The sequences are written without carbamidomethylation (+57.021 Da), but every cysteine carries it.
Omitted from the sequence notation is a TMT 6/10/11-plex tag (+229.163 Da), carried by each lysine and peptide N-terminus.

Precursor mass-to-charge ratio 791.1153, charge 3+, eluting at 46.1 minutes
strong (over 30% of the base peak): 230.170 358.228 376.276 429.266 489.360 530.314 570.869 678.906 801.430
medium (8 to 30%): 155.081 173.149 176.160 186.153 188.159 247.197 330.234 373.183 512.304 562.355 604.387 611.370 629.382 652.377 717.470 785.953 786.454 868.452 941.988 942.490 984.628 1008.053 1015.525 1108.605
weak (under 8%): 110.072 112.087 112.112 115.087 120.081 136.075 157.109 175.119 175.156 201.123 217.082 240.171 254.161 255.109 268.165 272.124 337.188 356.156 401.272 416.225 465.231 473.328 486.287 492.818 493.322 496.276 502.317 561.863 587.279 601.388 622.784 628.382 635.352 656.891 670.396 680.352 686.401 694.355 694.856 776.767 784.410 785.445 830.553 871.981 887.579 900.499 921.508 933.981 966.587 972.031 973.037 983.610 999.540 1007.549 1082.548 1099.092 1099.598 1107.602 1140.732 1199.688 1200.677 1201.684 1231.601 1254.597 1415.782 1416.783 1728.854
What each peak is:
ion	m/z
y1+ +K	376.276
y2+ +L	489.360
y3+ +D	604.387
y4+ +L	717.470
y5+ +L	830.553
y6+ +G	887.579
y7+ +P	984.628
y7++	492.818
y8+ +R	1140.732
y8++	570.869
y9++ +D	628.382
y10++ +T	678.906
y12++ +VN[Deamidated]	785.953
y14++ +GD	871.981
y15++ +V	921.508
y16++ +T	972.031
y17++ +A	1007.549
b1+ +Q	358.228
b2+ +A	429.266
b3+ +T	530.314
b4+ +V	629.382
b5+ +G	686.401
b6+ +D	801.430
b7+ +V	900.499
b8+ +N[Deamidated]	1015.525
b10+ +TD	1231.601
b11++ +R	694.355
b16++	941.988
y8-H2O++	561.863
y8-NH3++	562.355
y10-NH3++	670.396
b3-H2O+	512.304
b4-H2O+	611.370
b6-NH3+	784.410
a1+	330.234
a2+	401.272
a3+	502.317
a4+	601.388
p-NH3+++	785.445
int. PG	155.081
int. TV	201.123
int. N[Deamidated]T	217.082
int. RP	254.161
int. PGL	268.165
int. VGD	272.124
int. TDR	373.183
int. PGLLD	496.276
imm. R-NH3	112.087
intact tag	230.170
y7++ 13C	493.322
b11++ 13C	694.856
y12++ 13C	786.454
b16++ 13C	942.490
y17++ 13C	1008.053
Sequence: QATVGDVN[Deamidated]TDRPGLLDLK (prob. 0.99)
Mods: deamidation on N8 | Chemical formula: C97[13C]8H177N25[15N]2O34 | Theoretical neutral mass: 2370.3160 Da | Error: +3.4 ppm | Bond coverage: 17 of 17 | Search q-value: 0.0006 | Measured neutral mass: 2370.324 Da

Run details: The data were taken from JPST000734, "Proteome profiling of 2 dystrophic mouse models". Organism of origin: Mus musculus. Sample conditions: strain: C57BL/6 background; material: tibialis anterior muscle; health: mixed: healthy and Duchenne muscular dystrophy models; time: 80 weeks of age; multiplexed genotypes: wild type, mdx, mdx52 (3 mice each); fraction: IEF fraction 26. Digestion protease: trypsin. Mass spectrometer: Q Exactive. Fragmentation method: HCD.